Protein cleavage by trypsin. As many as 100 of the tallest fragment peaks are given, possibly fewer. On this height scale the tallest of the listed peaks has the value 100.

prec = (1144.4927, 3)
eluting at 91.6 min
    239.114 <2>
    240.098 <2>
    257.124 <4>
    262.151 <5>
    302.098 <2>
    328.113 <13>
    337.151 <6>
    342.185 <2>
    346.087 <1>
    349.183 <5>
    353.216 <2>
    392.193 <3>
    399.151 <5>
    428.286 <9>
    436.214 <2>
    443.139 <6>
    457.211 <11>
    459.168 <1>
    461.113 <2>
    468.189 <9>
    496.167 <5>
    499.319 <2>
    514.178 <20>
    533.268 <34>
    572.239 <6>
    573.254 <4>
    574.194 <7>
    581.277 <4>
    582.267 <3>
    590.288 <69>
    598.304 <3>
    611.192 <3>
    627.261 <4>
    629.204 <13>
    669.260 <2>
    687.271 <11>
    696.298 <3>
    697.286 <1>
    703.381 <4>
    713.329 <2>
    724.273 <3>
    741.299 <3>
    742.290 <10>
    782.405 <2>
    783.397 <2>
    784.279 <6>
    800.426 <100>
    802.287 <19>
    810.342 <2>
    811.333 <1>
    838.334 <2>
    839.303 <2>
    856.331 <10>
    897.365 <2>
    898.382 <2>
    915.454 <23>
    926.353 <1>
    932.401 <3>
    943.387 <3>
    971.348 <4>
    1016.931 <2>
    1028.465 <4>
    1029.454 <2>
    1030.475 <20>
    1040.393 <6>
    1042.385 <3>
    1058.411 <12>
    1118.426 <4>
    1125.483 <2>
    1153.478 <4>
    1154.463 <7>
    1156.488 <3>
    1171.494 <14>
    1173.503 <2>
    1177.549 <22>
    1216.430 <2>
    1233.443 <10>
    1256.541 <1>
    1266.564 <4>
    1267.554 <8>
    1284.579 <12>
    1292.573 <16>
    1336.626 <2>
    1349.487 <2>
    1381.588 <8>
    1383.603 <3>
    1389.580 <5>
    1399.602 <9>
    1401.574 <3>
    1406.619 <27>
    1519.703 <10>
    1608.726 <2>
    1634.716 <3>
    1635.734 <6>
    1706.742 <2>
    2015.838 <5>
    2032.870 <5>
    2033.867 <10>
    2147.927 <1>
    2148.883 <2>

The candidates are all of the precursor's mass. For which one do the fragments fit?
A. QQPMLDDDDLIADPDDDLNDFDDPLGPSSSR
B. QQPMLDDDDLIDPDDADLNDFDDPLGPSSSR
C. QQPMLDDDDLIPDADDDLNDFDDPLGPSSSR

Answer: B, QQPMLDDDDLIDPDDADLNDFDDPLGPSSSR. Matching the b and y ions to the spectrum gives 22 for A, 24 for B and 22 for C.

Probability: 99%
Identified fragments:
ion	m/z
b2-H2O	239.114
b2-NH3	240.098
b2	257.124
y2	262.151
internal-DDA	302.098
internal-DPD	328.113
b3-NH3	337.151
internal-PML	342.185
internal-DDD	346.087
y3	349.183
internal-PDDA	399.151
y4	436.214
internal-DPDD	443.139
internal-PMLD	457.211
internal-DDDD	461.113
b4-NH3	468.189
internal-PDDAD	514.178
y5	533.268
internal-PMLDD	572.239
b5-NH3	581.277
y6	590.288
b5	598.304
internal-PDDADL	627.261
internal-PMLDDD	687.271
b6-NH3	696.298
y7	703.381
b6	713.329
y8-NH3	783.397
y8	800.426
b7-H2O	810.342
b7-NH3	811.333
y9	915.454
b8-NH3	926.353
b8	943.387
y19++	1016.931
y10	1030.475
b9-H2O	1040.393
b9	1058.411
b10-H2O	1153.478
b10-NH3	1154.463
b10	1171.494
y11	1177.549
b11-H2O	1266.564
b11-NH3	1267.554
b11	1284.579
y12	1292.573
b12-H2O	1381.588
y13-NH3	1389.580
b12	1399.602
y13	1406.619
y14	1519.703
y15	1634.716
y19-NH3	2015.838
y19	2032.870
y19 isotope	2033.867